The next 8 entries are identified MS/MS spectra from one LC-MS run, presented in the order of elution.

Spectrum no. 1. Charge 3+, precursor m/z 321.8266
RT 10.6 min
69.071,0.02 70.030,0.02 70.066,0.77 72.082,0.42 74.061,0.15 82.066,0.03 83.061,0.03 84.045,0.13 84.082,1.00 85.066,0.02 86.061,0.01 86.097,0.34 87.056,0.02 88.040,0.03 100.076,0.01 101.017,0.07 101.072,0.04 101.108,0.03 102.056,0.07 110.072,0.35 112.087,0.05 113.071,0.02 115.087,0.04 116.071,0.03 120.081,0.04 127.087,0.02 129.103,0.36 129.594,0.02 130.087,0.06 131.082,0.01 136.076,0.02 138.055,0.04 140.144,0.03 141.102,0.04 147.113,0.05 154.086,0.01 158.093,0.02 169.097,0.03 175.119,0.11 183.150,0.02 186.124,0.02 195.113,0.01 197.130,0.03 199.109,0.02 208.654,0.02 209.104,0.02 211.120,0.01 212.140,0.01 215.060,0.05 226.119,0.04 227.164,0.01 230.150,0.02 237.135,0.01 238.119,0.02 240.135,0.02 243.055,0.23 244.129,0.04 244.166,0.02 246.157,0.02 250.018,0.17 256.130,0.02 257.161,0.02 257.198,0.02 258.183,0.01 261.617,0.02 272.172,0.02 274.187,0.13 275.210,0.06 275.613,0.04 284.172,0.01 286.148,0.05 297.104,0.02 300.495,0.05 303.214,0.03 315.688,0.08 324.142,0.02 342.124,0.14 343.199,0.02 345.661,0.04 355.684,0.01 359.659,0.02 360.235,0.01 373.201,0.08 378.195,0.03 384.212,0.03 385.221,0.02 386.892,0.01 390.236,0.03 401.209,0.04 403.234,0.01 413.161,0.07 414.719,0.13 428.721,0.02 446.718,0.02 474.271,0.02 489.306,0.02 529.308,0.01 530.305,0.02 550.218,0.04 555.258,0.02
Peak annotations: 72.082 (immonium V) | 84.045 (immonium E-H2O) | 88.040 (immonium D) | 102.056 (immonium E) | 112.087 (immonium R-NH3) | 158.093 (y1-NH3) | 175.119 (y1) | 257.161 (y2-NH3) | 274.187 (y2) | 300.495 (prec-CH4SO(3+)) | 315.688 (y5(2+)) | 373.201 (y6(2+)) | 385.221 (y3-H2O) | 403.234 (y3) | 414.719 (y7-CH4SO(2+)) | 446.718 (y7(2+)) | 474.271 (y4)
Proposed peptides:
- AM[Oxidation]DRAEVR: 0.90
Mass error: -2.5 ppm | Matched intensity: 20% | Bond coverage: 7 of 7

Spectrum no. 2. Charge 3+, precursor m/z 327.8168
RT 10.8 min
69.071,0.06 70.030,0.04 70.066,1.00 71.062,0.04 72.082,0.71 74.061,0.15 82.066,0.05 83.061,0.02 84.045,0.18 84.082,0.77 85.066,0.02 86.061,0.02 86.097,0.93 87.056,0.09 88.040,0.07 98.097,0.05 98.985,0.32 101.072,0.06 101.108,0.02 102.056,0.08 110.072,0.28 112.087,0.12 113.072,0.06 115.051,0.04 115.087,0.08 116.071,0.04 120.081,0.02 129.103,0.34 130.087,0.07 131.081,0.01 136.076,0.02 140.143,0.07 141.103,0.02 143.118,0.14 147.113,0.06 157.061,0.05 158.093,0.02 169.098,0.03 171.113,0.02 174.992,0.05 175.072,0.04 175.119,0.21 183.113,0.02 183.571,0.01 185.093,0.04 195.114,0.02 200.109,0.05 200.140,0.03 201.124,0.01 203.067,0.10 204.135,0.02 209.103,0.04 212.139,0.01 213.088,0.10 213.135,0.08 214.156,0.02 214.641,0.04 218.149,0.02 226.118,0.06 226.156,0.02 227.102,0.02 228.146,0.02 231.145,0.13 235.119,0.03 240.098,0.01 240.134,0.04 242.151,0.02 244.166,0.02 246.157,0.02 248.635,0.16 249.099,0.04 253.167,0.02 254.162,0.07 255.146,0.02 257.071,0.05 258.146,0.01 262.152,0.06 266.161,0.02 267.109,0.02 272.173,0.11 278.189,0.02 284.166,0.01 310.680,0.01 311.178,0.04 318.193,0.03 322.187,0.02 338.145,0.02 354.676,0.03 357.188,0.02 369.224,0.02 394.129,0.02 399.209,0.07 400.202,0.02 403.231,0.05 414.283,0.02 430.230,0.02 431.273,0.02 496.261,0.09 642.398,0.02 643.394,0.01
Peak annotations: 70.066 (immonium P) | 88.040 (immonium D) | 110.072 (immonium H) | 112.087 (immonium R-NH3) | 158.093 (y1-NH3) | 175.072 (a2) | 175.119 (y1) | 200.109 (y3(2+)) | 203.067 (b2) | 248.635 (y4(2+)) | 262.152 (y2) | 354.676 (y6(2+)) | 399.209 (y3) | 496.261 (y4)
Proposed peptides:
- SDAPDPHSR: 0.99
Mass error: -2.6 ppm | Matched intensity: 27% | Bond coverage: 6 of 8

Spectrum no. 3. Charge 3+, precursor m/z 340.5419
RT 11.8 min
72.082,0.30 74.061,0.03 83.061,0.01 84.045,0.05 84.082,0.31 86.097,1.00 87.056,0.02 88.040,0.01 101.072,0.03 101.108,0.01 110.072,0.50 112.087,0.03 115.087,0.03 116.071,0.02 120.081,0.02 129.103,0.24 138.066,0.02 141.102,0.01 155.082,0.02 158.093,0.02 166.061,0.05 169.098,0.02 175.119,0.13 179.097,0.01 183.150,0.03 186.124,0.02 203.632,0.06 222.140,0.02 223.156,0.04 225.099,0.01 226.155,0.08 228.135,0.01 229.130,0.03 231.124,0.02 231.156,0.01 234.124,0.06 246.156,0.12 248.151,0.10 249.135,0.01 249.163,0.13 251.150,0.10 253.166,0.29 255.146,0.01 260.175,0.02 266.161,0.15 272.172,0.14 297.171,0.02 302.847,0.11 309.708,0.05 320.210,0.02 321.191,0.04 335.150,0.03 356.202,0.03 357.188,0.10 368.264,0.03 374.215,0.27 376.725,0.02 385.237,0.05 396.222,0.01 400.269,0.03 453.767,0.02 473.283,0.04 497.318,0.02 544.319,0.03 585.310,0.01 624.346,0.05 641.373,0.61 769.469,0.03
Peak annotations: 72.082 (immonium V) | 84.045 (immonium Q-NH3) | 84.082 (immonium K-NH3) | 86.097 (immonium L/I) | 101.072 (immonium Q) | 101.108 (immonium K) | 110.072 (immonium H) | 112.087 (immonium R-NH3) | 141.102 (int PA-CO) | 158.093 (y1-NH3) | 169.098 (int PA) | 175.119 (y1) | 179.097 (y3-NH3(2+)) | 223.156 (a2) | 226.155 (int KP) | 228.135 (int VQ) | 229.130 (y2-NH3) | 246.156 (y2) | 251.150 (b2) | 266.161 (int HK) | 302.847 (y8(3+)) | 321.191 (y6(2+)) | 356.202 (y3-H2O) | 357.188 (y3-NH3) | 374.215 (y3) | 376.725 (y7-NH3(2+)) | 385.237 (y7(2+)) | 396.222 (int PAVQ) | 453.767 (y8(2+)) | 473.283 (y4) | 544.319 (y5) | 624.346 (y6-NH3) | 641.373 (y6) | 769.469 (y7)
Proposed peptides:
- IHKPAVQAR: 0.99
Mass error: +0.3 ppm | Matched intensity: 73% | Bond coverage: 8 of 8

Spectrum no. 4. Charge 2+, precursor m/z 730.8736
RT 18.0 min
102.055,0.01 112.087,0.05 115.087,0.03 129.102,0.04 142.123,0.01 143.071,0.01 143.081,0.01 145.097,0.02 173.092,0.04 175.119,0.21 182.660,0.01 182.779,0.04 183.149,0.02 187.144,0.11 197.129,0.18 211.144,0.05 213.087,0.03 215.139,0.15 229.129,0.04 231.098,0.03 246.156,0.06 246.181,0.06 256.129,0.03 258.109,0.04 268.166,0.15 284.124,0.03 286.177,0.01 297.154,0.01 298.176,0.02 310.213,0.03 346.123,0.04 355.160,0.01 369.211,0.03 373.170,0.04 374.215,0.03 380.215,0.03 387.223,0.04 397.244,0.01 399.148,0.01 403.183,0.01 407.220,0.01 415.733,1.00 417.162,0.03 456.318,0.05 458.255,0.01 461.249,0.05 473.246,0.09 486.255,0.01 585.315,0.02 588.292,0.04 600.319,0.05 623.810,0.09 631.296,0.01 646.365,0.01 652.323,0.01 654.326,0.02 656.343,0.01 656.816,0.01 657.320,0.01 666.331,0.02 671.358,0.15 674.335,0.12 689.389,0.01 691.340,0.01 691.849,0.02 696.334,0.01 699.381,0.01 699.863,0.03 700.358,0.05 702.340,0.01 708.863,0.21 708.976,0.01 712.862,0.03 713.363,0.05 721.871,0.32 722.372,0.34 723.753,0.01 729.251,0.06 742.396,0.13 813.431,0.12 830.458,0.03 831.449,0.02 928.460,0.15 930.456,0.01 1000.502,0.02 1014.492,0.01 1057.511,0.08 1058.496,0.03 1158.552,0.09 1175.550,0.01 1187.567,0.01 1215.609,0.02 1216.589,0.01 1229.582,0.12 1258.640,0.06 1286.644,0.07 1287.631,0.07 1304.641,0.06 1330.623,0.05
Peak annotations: 102.055 (immonium E) | 112.087 (immonium R-NH3) | 115.087 (int AA-CO) | 143.081 (int AA) | 145.097 (int TA-CO) | 173.092 (int TA) | 175.119 (y1) | 187.144 (a2) | 197.129 (b2-H2O) | 213.087 (int TE-H2O) | 215.139 (b2) | 229.129 (y2-NH3) | 231.098 (int TE) | 246.156 (y2) | 258.109 (int DAA) | 268.166 (b3-H2O) | 286.177 (b3) | 346.123 (int TED) | 369.211 (b4-H2O) | 374.215 (y3) | 380.215 (y7(2+)) | 387.223 (b4) | 403.183 (int TATE) | 407.220 (y8-NH3(2+)) | 415.733 (y8(2+)) | 417.162 (int ATED) | 461.249 (y4) | 473.246 (y9(2+)) | 588.292 (y11(2+)) | 600.319 (y5-NH3) | 623.810 (y12(2+)) | 631.296 (b6) | 671.358 (y6-NH3) | 674.335 (y13(2+)) | 702.340 (b7) | 721.871 (prec-H2O(2+)) | 722.372 (prec-NH3(2+)) | 742.396 (y7-NH3) | 813.431 (y8-NH3) | 830.458 (y8) | 928.460 (y9-NH3) | 1000.502 (b10) | 1057.511 (y10-NH3) | 1158.552 (y11-NH3) | 1215.609 (b12) | 1229.582 (y12-NH3) | 1258.640 (a13) | 1286.644 (b13) | 1330.623 (y13-NH3)
Proposed peptides:
- LTATEDAAARSQAR: 0.99
Mass error: -3.6 ppm | Matched intensity: 77% | Bond coverage: 11 of 13

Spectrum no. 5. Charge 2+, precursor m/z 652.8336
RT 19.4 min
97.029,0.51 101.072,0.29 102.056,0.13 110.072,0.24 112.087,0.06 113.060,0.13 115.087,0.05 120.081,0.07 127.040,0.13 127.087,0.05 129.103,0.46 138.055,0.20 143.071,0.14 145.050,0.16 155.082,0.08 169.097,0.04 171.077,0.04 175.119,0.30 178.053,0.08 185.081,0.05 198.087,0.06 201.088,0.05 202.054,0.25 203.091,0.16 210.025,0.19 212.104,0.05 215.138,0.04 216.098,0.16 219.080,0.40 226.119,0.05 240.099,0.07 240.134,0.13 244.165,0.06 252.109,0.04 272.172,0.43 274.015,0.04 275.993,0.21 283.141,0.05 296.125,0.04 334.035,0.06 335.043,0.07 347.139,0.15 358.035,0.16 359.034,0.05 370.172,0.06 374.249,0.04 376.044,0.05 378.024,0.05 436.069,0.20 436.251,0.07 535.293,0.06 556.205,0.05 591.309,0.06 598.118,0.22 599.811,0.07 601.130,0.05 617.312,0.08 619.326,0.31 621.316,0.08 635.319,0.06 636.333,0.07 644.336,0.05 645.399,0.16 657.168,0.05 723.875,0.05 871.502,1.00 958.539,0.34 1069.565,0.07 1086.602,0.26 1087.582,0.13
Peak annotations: 101.072 (immonium Q) | 102.056 (immonium E) | 112.087 (immonium R-NH3) | 155.082 (b2-CH4SO) | 175.119 (y1) | 219.080 (b2) | 283.141 (b3-CH4SO) | 347.139 (b3) | 370.172 (b4-CH4SO) | 374.249 (y3) | 436.251 (y8(2+)) | 535.293 (y10-NH3(2+)) | 617.312 (y11(2+)) | 645.399 (y6) | 871.502 (y8) | 958.539 (y9) | 1069.565 (y10-NH3) | 1086.602 (y10)
Proposed peptides:
- AM[Oxidation]QSPESIAAKR: 0.99
Mass error: -2.1 ppm | Matched intensity: 36% | Bond coverage: 7 of 11

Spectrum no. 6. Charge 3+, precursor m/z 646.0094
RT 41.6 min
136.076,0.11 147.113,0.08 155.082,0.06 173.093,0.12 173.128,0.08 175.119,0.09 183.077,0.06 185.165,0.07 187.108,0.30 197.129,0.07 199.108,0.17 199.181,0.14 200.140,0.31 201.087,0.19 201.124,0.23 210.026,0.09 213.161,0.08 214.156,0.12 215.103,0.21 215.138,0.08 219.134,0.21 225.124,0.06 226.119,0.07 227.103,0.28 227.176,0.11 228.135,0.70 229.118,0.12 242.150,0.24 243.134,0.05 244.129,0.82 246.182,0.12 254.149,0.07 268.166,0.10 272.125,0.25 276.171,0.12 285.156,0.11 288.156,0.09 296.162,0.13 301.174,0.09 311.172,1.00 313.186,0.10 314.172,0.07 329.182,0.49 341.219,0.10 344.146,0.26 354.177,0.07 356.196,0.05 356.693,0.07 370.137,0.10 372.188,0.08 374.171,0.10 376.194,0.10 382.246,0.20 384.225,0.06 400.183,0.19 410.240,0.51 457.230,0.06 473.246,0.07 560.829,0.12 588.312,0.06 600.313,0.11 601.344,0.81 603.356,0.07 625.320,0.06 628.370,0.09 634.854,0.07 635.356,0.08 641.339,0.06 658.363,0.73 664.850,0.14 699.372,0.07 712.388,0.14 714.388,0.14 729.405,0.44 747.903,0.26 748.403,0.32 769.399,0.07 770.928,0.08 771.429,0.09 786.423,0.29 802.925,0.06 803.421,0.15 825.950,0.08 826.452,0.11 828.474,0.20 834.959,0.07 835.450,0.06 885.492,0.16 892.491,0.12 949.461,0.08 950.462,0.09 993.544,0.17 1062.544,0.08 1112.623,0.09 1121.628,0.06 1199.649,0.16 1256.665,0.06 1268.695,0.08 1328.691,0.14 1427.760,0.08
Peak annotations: 136.076 (immonium Y) | 147.113 (y1) | 173.093 (a2) | 173.128 (y3(2+)) | 183.077 (b2-H2O) | 201.087 (b2) | 246.182 (y2) | 296.162 (b3-H2O) | 314.172 (b3) | 634.854 (y10(2+)) | 635.356 (y10(2+)+i) | 699.372 (y11(2+)) | 747.903 (y12(2+)) | 748.403 (y12(2+)+i) | 802.925 (y13-H2O(2+)) | 803.421 (y13-NH3(2+)) | 892.491 (y7) | 993.544 (y8) | 1121.628 (y9) | 1268.695 (y10)
Proposed peptides:
- EALQPEFKTYQQQVVK: 0.90
Mass error: -2.0 ppm | Matched intensity: 15% | Bond coverage: 11 of 15

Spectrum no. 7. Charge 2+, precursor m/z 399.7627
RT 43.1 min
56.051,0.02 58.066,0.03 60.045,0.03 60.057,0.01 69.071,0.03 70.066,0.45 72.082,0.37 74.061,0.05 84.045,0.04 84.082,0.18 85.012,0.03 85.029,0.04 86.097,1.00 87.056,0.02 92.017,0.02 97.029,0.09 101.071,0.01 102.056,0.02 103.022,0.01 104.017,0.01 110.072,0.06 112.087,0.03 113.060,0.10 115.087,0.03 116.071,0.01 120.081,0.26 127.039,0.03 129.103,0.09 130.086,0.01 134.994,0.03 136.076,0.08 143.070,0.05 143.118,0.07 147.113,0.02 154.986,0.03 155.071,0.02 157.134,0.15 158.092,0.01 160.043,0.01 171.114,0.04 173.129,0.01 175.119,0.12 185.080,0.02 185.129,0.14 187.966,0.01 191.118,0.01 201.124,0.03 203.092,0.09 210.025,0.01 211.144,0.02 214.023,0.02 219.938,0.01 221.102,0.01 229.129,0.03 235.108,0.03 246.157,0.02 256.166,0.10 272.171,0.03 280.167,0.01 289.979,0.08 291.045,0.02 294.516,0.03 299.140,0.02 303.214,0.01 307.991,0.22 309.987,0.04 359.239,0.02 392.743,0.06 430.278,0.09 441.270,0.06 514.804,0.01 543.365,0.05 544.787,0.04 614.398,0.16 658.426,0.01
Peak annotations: 86.097 (immonium L/I) | 112.087 (immonium R-NH3) | 157.134 (a2) | 158.092 (y1-NH3) | 175.119 (y1) | 185.129 (b2) | 229.129 (y2-NH3) | 246.157 (y2) | 256.166 (b3) | 359.239 (y3) | 430.278 (y4) | 543.365 (y5) | 614.398 (y6)
Proposed peptides:
- ALALALAR: 0.99
Mass error: -1.8 ppm | Matched intensity: 36% | Bond coverage: 6 of 7

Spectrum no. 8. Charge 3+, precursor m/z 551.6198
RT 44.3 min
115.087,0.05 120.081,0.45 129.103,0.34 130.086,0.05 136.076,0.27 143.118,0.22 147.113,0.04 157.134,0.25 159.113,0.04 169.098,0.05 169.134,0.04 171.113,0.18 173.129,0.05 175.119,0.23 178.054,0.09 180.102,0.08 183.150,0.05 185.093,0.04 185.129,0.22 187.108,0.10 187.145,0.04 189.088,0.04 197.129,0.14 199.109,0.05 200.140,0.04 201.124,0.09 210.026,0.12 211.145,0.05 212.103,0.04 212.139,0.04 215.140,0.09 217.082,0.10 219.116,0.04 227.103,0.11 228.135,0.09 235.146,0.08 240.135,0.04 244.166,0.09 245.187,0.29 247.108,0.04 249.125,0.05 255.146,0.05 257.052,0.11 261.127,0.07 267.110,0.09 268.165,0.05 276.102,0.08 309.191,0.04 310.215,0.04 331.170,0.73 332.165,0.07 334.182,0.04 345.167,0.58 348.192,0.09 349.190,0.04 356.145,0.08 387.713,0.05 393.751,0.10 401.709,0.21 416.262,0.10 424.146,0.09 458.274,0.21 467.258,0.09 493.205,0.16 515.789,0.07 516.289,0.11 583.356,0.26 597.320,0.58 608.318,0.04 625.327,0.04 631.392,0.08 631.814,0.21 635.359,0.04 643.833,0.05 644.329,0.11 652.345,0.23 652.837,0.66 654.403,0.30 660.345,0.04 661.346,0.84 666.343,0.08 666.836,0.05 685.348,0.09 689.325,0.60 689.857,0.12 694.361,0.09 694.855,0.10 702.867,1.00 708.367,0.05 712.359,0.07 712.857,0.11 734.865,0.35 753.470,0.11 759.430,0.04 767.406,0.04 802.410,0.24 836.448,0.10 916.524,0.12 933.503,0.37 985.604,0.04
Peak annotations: 136.076 (immonium Y) | 157.134 (a2) | 175.119 (y1) | 185.129 (b2) | 268.165 (b3-CH4SO) | 332.165 (b3) | 393.751 (y7(2+)) | 416.262 (y4) | 458.274 (y8(2+)) | 515.789 (y9(2+)) | 597.320 (y10(2+)) | 652.345 (y11-H2O(2+)) | 652.837 (y11-NH3(2+)) | 661.346 (y11(2+)) | 702.867 (y12-CH4SO(2+)) | 734.865 (y12(2+))
Proposed peptides:
- ALM[Oxidation]QYDETLRGALR: 0.99
Mass error: +1.4 ppm | Matched intensity: 35% | Bond coverage: 8 of 13

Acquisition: The proteins were cleaved with trypsin. Fragmentation by HCD; spectra measured on Q Exactive HF.